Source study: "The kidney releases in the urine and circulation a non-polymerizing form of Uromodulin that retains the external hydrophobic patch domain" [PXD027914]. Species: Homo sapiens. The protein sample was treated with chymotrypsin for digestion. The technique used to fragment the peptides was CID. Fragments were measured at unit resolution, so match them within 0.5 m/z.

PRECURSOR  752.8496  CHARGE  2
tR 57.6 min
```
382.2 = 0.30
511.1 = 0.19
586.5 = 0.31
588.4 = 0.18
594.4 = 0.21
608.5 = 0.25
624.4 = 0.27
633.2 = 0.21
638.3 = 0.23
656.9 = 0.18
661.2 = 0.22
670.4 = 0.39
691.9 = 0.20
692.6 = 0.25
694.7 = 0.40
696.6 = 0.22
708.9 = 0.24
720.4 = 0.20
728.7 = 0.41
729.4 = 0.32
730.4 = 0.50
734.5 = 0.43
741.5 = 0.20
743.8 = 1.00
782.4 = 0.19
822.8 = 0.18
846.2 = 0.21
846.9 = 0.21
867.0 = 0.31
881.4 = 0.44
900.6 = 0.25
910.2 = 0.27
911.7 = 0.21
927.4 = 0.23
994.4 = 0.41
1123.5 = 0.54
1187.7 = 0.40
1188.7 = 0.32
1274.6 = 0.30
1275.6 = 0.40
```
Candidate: ASQHGSDVVIETDF
How sure: fairly high
Modifications: none | Formula: C64H97N17O25 | Precursor error: +0.3 ppm | Share of listed intensity explained: 31% | Cleavages seen: 5 of 13 | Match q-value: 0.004 | Protein match: IgGFc-binding protein (FCGBP, Q9Y6R7)
Peak labels: {"382.2": "y3", "511.1": "y4", "624.4": "y5", "670.4": "b13^2", "743.8": "prec-18^2", "782.4": "b8", "881.4": "b9", "994.4": "b10", "1123.5": "b11"}